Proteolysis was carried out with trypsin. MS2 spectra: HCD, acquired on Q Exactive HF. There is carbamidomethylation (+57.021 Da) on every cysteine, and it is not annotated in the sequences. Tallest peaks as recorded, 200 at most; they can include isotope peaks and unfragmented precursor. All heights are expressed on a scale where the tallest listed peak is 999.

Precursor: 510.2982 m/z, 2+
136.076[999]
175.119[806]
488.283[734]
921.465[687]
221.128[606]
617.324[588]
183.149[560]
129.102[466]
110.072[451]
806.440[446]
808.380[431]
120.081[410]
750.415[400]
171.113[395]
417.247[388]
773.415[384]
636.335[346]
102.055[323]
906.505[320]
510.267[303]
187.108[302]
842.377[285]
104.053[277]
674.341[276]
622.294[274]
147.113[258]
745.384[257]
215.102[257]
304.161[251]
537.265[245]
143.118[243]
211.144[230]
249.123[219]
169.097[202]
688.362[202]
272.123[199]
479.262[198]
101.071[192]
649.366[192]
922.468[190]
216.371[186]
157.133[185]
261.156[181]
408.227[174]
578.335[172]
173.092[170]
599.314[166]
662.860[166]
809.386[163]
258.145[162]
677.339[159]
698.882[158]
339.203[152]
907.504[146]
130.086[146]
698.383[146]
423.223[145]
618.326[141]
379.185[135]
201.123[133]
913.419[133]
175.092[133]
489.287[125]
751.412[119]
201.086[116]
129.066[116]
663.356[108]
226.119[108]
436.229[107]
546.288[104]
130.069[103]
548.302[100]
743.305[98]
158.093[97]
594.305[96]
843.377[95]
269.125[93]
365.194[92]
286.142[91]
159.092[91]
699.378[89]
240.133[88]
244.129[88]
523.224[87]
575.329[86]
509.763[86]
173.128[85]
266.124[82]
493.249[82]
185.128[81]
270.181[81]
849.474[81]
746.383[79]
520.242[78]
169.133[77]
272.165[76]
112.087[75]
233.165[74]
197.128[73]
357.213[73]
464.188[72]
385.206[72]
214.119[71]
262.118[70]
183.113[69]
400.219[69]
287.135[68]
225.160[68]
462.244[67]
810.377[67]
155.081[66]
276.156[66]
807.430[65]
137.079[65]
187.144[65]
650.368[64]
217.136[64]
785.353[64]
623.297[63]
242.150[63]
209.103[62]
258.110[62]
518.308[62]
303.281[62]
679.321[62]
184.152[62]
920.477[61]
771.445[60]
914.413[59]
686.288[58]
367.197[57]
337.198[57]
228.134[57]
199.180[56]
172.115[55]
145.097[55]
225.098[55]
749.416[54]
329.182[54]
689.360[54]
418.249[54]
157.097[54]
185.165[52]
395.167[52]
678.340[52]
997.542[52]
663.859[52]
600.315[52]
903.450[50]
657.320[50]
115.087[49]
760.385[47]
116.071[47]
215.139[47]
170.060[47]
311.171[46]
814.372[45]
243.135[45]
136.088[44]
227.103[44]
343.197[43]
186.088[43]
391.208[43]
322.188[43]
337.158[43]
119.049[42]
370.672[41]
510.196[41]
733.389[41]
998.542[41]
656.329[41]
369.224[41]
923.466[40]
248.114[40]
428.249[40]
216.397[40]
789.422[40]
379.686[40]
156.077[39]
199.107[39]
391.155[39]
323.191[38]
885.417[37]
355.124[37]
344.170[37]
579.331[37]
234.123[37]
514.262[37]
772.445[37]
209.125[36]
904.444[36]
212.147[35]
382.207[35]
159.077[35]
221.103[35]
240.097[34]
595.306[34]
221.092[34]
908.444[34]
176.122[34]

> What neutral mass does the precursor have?
1018.582 Da, which is the difference m/z − 1.00728 multiplied by 2.

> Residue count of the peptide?
10 amino acid residues.

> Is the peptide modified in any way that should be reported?
Nope.

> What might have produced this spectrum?
IGVTAVAFNK
P(correct): 0.99

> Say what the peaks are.
| m/z | ion |
|---|---|
| 129.102 | y1-H2O |
| 120.081 | immonium F |
| 750.415 | y7 |
| 171.113 | b2 |
| 906.505 | y9 |
| 147.113 | y1 |
| 143.118 | a2 |
| 479.262 | y4 |
| 649.366 | y6 |
| 261.156 | y2 |
| 408.227 | y3 |
| 578.335 | y5 |
| 907.504 | y9 iso1 |
| 130.086 | y1-NH3 |
| 751.412 | y7 iso1 |
| 244.129 | y2-NH3 |
| 270.181 | b3 |
| 650.368 | y6 iso1 |
| 367.197 | y7-NH3^2+ |
| 172.115 | b2 iso1 |
| 733.389 | y7-NH3 |

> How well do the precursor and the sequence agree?
Compared with the calculated m/z (510.2978), the error amounts to +0.7 ppm.

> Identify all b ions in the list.
b2 and b3.